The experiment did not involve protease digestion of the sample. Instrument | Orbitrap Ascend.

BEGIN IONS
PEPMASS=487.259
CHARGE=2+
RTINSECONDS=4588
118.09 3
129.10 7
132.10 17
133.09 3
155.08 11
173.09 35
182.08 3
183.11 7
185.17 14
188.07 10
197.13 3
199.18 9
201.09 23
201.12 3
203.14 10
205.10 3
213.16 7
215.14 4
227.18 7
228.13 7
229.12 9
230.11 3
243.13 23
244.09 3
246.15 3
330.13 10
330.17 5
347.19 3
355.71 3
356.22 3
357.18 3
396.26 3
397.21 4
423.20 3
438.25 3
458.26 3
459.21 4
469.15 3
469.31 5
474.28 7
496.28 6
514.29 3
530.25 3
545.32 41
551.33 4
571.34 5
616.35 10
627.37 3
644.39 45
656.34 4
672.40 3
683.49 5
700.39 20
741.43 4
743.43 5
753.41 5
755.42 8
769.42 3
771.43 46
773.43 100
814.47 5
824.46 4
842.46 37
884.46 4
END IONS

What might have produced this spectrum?
AEEVARLW (0.99)

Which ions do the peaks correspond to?
205.10 y1, 474.28 y3, 545.32 y4, 644.39 y5, 773.43 y6, 201.09 b2, 330.13 b3, 656.34 b6, 769.42 b7, 755.42 y6-H2O, 884.46 y7-H2O, 173.09 a2, 741.43 a7, 201.12 internal EV-CO, 229.12 internal EV

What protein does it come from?
ETS domain-containing protein Elk-1 (ELK1, P19419), residues 39 to 46; number of other genes with the same peptide: 1.

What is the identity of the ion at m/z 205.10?
The peak at m/z 205.10 is assigned to y1, which represents the last residue (W), charge 1+.